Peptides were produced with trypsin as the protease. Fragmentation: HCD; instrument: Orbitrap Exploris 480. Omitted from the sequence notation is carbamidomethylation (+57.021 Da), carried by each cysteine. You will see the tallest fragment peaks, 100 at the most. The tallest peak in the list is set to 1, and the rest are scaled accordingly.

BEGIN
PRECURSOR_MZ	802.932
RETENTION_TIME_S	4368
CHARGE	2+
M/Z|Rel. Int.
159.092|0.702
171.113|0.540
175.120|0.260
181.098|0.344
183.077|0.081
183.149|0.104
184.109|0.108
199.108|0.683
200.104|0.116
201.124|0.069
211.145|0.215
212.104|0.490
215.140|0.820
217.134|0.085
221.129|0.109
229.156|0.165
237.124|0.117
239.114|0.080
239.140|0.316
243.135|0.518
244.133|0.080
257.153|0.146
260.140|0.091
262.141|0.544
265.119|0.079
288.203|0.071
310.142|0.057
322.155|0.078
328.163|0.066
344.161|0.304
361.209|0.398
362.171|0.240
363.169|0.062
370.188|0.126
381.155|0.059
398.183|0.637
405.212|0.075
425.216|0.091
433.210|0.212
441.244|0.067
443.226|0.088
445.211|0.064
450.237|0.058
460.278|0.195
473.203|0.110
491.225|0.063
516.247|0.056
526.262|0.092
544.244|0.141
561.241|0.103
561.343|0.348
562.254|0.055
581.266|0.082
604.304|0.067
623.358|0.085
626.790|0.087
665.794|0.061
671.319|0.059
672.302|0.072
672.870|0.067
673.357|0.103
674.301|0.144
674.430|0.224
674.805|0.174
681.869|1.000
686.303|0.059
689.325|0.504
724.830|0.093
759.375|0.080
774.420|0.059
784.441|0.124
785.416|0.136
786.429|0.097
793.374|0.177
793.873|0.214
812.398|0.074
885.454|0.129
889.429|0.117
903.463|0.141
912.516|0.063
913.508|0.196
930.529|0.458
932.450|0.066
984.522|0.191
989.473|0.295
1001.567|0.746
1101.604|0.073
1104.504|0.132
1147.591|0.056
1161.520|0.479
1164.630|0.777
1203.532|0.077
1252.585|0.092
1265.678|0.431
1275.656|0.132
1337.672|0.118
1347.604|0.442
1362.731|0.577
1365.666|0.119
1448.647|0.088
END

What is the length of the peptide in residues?
14 amino acid residues.

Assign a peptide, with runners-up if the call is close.
IEPTYAQQITVVDK [almost certain, 99%]

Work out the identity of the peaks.
* 215.140 = a2
* 243.135 = b2
* 244.133 = y2-H2O
* 262.141 = y2
* 328.163 = AQQ internal
* 344.161 = PTY-H2O internal
* 361.209 = y3
* 362.171 = PTY internal
* 363.169 = YAQ internal
* 433.210 = PTYA internal
* 441.244 = AQQI internal
* 460.278 = y4
* 491.225 = YAQQ internal
* 604.304 = b5
* 672.870 = y12-H2O 2+
* 673.357 = y12-NH3 2+
* 681.869 = y12 2+
* 689.325 = PTYAQQ internal
* 912.516 = y8-H2O
* 913.508 = y8-NH3
* 930.529 = y8
* 1001.567 = y9
* 1164.630 = y10
* 1265.678 = y11
* 1362.731 = y12

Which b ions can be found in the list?
b2 and b5.